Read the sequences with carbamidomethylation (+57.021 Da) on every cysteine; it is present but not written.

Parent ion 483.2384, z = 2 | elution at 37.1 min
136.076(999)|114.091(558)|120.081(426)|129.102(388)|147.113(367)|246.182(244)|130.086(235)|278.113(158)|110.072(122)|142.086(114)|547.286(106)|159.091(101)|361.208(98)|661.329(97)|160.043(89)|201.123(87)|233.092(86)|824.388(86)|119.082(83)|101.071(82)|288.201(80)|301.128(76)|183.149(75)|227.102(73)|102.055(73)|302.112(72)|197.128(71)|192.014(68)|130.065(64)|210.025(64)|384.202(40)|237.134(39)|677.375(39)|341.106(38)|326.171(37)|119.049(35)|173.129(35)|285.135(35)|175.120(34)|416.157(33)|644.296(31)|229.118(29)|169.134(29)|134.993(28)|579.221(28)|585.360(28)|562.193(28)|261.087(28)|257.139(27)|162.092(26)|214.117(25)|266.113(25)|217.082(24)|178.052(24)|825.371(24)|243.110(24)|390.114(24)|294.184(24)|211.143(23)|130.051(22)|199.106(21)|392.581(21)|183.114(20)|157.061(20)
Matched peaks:
147.113 y1 +K
246.182 y2 +V
361.208 y3 +D
547.286 y4 +W
661.329 y5 +N
824.388 y6 +Y
142.086 b1 +(+42.01)-V
129.102 y1-H2O
130.086 y1-NH3
644.296 y5-NH3
114.091 a1
278.113 int YN
301.128 int NW
302.112 int WD
416.157 int NWD
579.221 int YNWD
136.076 immonium Y
159.091 immonium W
Candidates:
* (+42.01)-VYNWDVK (confident, 99%)
Mods: acetylation on the N-terminus | Molecular formula: C46H64N10O13 | Calculated mass: 964.4654 Da | Explained intensity: 61% | Backbone bonds with an ion: 6 of 6 | Species: Homo sapiens | Neutral mass: 964.462 Da | Stretches of unproven order: none

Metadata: The sample originates from Homo sapiens. Sample details: run type: fraction series; material: post-mortem brain tissue; clinical group: dementia; fraction: ERLIC fraction 06. The digesting enzyme was trypsin. Fragment ions were generated by HCD.